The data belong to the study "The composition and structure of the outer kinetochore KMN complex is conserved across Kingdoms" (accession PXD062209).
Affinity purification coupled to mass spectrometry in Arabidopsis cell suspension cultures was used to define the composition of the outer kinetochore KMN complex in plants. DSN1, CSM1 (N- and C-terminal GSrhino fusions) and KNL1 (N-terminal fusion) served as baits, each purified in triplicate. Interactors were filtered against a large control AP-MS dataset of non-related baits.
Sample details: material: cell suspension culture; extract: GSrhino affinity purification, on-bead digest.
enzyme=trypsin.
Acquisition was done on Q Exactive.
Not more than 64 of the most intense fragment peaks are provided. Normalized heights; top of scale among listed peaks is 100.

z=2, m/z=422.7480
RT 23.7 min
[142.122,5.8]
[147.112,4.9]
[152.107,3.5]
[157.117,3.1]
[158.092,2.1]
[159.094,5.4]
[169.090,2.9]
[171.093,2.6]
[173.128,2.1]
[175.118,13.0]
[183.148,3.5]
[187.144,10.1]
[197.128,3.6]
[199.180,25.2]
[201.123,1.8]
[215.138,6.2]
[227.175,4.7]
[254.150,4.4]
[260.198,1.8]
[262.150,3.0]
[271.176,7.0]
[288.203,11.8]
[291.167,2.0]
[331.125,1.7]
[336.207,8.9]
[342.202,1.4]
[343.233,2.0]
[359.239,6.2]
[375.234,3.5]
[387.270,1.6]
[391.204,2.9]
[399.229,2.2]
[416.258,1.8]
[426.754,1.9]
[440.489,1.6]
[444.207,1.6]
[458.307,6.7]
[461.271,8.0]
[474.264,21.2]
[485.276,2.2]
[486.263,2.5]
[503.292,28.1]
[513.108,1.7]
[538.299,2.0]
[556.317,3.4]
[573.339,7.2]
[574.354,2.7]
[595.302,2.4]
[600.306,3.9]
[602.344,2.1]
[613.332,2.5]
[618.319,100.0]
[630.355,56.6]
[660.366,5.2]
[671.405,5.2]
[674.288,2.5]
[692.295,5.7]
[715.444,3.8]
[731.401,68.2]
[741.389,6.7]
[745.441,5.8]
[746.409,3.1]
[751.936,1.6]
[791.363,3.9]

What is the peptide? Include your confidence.
LLDSQLR - strong, 90%

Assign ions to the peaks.
158.092: y1-NH3
175.118: y1
199.180: a2
227.175: b2
271.176: y2-NH3
288.203: y2
331.125: int DSQ
342.202: b3
416.258: y3
444.207: int LDSQ
486.263: y4-NH3
503.292: y4
600.306: y5-H2O
618.319: y5
731.401: y6

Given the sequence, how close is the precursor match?
The error is 0.0 ppm, given a calculated m/z of 422.7480.